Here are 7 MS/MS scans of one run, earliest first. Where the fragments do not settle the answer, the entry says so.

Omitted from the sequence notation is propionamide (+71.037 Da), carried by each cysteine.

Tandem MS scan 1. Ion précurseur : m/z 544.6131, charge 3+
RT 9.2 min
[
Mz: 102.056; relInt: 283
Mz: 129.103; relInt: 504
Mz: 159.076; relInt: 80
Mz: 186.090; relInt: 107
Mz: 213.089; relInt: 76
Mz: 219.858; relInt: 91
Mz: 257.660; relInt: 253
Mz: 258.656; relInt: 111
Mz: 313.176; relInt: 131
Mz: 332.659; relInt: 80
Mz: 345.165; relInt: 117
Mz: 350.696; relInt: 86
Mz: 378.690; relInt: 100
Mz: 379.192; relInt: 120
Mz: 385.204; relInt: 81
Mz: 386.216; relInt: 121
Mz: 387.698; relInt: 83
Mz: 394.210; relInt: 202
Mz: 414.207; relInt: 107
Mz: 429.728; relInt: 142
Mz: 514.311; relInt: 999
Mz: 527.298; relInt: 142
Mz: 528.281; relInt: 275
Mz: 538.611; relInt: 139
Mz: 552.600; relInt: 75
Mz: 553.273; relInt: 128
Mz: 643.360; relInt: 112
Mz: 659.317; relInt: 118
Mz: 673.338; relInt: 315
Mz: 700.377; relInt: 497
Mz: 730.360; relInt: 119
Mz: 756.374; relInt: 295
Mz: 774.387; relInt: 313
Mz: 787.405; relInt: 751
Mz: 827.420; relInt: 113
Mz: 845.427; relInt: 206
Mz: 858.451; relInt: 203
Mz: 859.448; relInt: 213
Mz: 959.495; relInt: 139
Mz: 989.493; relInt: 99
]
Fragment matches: 102.056 -> imm. E; 129.103 -> y1-H2O; 159.076 -> int(AS); 257.660 -> y4++; 313.176 -> y5-H2O++; 350.696 -> y6++; 378.690 -> b7-H2O++; 385.204 -> y7-H2O++; 387.698 -> b7++; 394.210 -> y7++; 414.207 -> b8-H2O++; 429.728 -> y8++; 514.311 -> y4; 538.611 -> precursor-H2O+++; 643.360 -> y5; 673.338 -> b6; 700.377 -> y6; 756.374 -> b7-H2O; 774.387 -> b7; 787.405 -> y7; 827.420 -> b8-H2O; 845.427 -> b8; 858.451 -> y8; 859.448 -> y8 13C; 959.495 -> y9; 989.493 -> b10
Peptide call: KACGIETASGEPNRK - fairly confident, 90%
Elemental formula: C66H114N22O24S | Precursor mass error: +4.8 ppm | Intensity explained: 79% | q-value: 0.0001

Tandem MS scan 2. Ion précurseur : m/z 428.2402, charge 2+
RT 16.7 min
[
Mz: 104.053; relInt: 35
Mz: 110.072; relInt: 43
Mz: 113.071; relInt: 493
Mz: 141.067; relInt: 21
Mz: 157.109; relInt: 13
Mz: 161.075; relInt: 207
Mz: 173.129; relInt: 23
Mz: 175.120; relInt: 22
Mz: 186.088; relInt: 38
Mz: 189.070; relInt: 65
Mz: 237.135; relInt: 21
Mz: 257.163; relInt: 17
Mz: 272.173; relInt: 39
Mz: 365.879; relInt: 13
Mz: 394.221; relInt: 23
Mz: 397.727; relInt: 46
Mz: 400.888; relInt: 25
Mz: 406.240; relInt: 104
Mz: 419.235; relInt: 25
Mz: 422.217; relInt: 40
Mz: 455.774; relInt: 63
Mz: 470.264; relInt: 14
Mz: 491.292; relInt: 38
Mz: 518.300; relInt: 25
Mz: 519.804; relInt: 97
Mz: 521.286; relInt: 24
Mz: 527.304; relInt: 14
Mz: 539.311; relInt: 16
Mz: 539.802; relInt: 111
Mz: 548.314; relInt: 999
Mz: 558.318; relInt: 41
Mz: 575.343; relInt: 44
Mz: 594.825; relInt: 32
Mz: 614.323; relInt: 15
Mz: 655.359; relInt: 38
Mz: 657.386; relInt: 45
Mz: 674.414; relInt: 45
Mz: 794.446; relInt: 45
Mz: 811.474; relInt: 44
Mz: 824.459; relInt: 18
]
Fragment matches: 157.109 -> y1-H2O; 175.120 -> y1; 272.173 -> y2; 419.235 -> precursor-H2O++; 614.323 -> y5
Peptide call: QLNDLPR - fairly confident, 90%
Elemental formula: C36H62N12O12 | Precursor mass error: +5.6 ppm | Intensity explained: 4% | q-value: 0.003

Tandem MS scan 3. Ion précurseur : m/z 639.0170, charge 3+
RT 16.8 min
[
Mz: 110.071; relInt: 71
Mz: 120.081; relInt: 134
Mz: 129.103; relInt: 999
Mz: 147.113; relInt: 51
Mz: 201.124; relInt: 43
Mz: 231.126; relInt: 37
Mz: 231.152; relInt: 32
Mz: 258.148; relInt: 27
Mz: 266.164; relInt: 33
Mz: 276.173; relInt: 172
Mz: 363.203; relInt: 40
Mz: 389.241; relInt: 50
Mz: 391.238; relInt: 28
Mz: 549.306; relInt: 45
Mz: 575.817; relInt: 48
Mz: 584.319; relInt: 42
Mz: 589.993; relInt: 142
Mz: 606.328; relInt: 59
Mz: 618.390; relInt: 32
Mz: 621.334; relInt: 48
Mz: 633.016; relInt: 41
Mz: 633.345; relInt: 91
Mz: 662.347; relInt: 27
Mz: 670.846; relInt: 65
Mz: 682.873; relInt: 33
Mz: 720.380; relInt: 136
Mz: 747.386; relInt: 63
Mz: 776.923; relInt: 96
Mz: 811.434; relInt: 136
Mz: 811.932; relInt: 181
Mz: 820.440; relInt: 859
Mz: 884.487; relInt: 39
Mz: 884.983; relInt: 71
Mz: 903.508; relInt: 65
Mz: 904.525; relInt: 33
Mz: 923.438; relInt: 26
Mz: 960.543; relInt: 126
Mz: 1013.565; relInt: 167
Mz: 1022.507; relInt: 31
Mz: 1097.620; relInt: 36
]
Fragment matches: 110.071 -> imm. H; 120.081 -> imm. F; 129.103 -> y1-H2O; 147.113 -> y1; 201.124 -> int(SL); 258.148 -> y2-H2O; 276.173 -> b2; 363.203 -> b3; 389.241 -> y3; 549.306 -> y10++; 589.993 -> y16+++; 606.328 -> y11++; 618.390 -> y5; 633.016 -> precursor-H2O+++; 633.345 -> precursor-NH3+++; 670.846 -> y12++; 720.380 -> y13++; 776.923 -> y14++; 811.434 -> b15-H2O++; 811.932 -> b15-NH3++; 820.440 -> b15++; 884.487 -> y16++; 884.983 -> y16++ 13C; 903.508 -> y8; 960.543 -> y9
Peptide call: FKSLVENHGGEVTKLEK - confident, 99%
Elemental formula: C85H139N23O27 | Precursor mass error: +4.2 ppm | Intensity explained: 85% | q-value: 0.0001

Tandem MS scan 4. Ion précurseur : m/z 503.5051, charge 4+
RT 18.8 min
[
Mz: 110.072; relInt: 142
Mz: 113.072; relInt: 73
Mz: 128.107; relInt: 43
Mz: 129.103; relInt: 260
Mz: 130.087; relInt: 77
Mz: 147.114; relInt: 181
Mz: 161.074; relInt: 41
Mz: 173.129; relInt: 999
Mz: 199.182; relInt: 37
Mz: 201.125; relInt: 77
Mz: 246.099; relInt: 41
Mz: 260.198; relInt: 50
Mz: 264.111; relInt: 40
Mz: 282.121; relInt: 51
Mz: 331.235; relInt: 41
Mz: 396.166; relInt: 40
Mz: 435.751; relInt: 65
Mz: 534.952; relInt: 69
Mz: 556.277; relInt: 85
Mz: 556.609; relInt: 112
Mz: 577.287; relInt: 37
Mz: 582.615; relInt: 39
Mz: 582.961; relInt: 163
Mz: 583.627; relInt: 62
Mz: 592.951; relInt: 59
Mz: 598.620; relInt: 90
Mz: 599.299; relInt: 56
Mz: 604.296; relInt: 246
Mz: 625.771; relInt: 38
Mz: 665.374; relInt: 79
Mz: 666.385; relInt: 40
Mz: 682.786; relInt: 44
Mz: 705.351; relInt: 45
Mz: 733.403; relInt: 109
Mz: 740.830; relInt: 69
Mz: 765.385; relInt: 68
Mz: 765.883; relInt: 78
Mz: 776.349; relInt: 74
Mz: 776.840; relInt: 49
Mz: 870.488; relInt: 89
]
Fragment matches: 110.072 -> imm. H; 129.103 -> y1-H2O; 130.087 -> y1-NH3; 147.114 -> y1; 173.129 -> a2; 201.125 -> b2; 260.198 -> y2; 264.111 -> int(GSH-H2O); 282.121 -> int(GSH); 331.235 -> y3; 396.166 -> int(GSHN); 435.751 -> y8++; 556.277 -> y15+++; 556.609 -> y15+++ 13C; 604.296 -> y17+++; 765.385 -> y14++; 765.883 -> y14++ 13C; 870.488 -> y8
Peptide call: SLGSHNANNM[Oxidation]VHATMVALK - fairly confident, 90%
Elemental formula: C83H139N27O27S2 | Precursor mass error: +6.8 ppm | Intensity explained: 67% | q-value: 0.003

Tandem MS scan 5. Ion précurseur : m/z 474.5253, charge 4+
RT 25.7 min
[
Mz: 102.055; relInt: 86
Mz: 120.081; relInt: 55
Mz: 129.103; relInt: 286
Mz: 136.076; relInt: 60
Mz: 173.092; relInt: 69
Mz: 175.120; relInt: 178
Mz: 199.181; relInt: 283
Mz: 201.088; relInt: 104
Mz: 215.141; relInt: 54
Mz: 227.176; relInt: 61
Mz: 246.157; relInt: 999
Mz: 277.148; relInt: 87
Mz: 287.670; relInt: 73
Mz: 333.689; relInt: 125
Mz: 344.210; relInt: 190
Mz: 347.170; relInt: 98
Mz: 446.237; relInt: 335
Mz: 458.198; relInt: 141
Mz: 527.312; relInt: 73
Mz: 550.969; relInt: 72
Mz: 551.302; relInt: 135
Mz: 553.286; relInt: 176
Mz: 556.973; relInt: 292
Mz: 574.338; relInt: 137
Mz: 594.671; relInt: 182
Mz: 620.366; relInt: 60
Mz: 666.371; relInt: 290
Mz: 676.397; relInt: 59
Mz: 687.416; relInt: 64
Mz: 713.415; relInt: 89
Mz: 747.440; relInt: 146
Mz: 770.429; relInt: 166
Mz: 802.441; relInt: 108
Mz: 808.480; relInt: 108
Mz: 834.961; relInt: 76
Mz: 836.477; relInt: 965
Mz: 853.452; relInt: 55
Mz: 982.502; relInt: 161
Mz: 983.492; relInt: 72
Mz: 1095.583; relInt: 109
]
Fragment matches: 102.055 -> imm. E; 175.120 -> y1; 199.181 -> a2; 227.176 -> b2; 287.670 -> y5++; 344.210 -> y6++; 347.170 -> y3; 446.237 -> y4; 556.973 -> y15+++; 574.338 -> y5; 594.671 -> y16+++; 676.397 -> y12-NH3++; 687.416 -> y6; 713.415 -> y13++; 770.429 -> y14++; 802.441 -> y7; 834.961 -> y15++
Peptide call: LLENGTRVPIDLKVGDR - confident, 99%
Elemental formula: C82H143N25O26 | Precursor mass error: +4.5 ppm | Intensity explained: 36% | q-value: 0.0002

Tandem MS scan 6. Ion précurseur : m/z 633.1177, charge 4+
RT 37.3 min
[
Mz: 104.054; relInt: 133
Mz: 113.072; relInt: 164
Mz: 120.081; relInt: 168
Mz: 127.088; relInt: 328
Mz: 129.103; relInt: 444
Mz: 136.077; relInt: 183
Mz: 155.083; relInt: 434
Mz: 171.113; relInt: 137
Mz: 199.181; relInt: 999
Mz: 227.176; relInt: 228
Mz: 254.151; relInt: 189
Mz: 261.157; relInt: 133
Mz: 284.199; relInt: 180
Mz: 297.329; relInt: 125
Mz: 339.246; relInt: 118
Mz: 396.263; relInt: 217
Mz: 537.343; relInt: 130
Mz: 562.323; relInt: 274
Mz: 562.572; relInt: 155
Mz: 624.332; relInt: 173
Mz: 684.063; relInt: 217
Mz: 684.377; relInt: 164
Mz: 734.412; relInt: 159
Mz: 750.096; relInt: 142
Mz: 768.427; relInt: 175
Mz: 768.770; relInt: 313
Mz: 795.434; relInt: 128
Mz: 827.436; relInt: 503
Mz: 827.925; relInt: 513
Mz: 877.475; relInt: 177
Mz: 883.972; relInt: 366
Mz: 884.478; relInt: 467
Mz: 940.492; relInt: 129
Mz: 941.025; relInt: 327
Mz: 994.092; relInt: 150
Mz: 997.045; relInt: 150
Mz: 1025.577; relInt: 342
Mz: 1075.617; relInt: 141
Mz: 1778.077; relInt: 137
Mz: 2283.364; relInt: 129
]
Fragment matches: 104.054 -> imm. M; 129.103 -> y1-H2O; 199.181 -> a2; 227.176 -> b2; 254.151 -> int(GPV); 284.199 -> b3; 537.343 -> b6; 562.323 -> y21++++; 562.572 -> y21++++ 13C; 684.063 -> y19+++; 734.412 -> y6; 768.427 -> y22+++; 795.434 -> y15-CH4SO++; 827.436 -> y15++; 883.972 -> y16++; 884.478 -> y16++ 13C; 997.045 -> y18++; 1025.577 -> y19++; 1778.077 -> b18-H2O
Peptide call: IIGPVGLLIGEHNINIAAM[Oxidation]QVGRK - fairly confident, 90%
Elemental formula: C112H193N33O31S | Precursor mass error: +6.2 ppm | Intensity explained: 55% | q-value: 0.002

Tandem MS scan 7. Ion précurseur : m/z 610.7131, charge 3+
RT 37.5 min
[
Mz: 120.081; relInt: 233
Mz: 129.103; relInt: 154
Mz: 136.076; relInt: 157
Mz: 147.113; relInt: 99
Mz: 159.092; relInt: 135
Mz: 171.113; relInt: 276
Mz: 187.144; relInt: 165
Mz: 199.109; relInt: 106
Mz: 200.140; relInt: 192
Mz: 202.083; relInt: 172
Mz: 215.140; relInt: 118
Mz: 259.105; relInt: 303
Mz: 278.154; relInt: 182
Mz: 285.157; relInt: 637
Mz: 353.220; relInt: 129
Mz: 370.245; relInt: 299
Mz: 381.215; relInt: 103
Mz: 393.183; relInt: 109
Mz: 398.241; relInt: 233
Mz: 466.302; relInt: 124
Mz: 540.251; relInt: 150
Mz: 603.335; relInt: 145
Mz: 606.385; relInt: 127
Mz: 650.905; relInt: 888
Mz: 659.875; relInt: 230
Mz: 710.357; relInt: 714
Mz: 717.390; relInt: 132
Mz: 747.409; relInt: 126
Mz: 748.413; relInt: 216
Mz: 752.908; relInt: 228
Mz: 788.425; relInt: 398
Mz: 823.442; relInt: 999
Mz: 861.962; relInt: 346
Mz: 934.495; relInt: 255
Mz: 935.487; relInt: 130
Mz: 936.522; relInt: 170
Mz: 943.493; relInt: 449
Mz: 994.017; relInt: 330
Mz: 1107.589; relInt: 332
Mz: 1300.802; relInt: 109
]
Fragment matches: 129.103 -> y1-H2O; 147.113 -> y1; 187.144 -> a2; 215.140 -> b2; 650.905 -> y12++; 1300.802 -> y12
Peptide call: LTTTLPPVHVIIVGLEK - tentative, 60%; something unlisted - tentative, 40%

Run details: Origin (species): Desulfofundulus sp. TPOSR. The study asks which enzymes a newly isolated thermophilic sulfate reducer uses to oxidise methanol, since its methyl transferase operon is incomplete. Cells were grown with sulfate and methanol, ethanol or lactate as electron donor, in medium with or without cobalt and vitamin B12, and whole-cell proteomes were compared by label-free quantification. Recorded for this sample: strain: TPOSR (DSM 110707); genome: GCF_011393055.1; material: cells; treatment: lactate (20 mM) as electron donor; time: mid-exponential phase. Digest: trypsin. Which instrument and fragmentation? Orbitrap Exploris 480 and HCD.